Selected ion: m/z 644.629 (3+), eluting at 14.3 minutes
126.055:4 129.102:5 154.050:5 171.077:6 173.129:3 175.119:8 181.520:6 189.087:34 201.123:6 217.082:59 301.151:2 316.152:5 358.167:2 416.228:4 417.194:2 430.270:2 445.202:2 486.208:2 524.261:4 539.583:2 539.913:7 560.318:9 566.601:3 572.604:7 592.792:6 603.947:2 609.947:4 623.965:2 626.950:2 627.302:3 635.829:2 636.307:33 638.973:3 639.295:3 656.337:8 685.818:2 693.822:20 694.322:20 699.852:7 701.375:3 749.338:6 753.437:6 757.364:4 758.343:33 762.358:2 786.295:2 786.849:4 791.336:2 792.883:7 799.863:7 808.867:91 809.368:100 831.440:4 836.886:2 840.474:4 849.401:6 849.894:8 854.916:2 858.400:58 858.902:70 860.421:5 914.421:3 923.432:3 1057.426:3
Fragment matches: 175.119 y1 +R, 560.318 y5, 831.440 y7 +RD, 416.228 y7++, 524.261 y9++ +TD, 592.792 y10++ +H, 636.307 y11++ +S, 693.822 y12++ +D, 758.343 y13++ +E, 808.867 y14++ +T, 539.583 y14+++, 858.400 y15++ +V, 572.604 y15+++, 217.082 b2 +SE, 316.152 b3 +V, 417.194 b4 +T, 627.302 y11-H2O++, 749.338 y13-H2O++, 799.863 y14-H2O++, 849.401 y15-H2O++, 849.894 y15-NH3++, 189.087 a2, 173.129 VT-CO internal, 201.123 VT internal, 694.322 y12++ isotope, 809.368 y14++ isotope, 858.902 y15++ isotope
Match: SEVTEDSHTDRDSQGLR
Est. probability: 99%
PTMs: none
Molecular formula: C75H122N26O34
Calculated mass: 1930.8617 Da
Matched intensity: 82%
Cleavages seen: 10 of 16
Protein: Uncharacterized protein (TGME49_214880, S8GDJ8)
Position in protein: 709-725
Precursor neutral mass: 1930.865 Da
Order not fixed by the main ion series: S1-E2, T9-D10, R11-D12, S13-L16

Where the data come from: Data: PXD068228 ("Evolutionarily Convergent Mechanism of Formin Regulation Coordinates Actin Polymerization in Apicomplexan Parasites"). Taxonomy: Toxoplasma gondii ME49. The peptides result from digestion with trypsin. Spectra were acquired on Orbitrap Eclipse.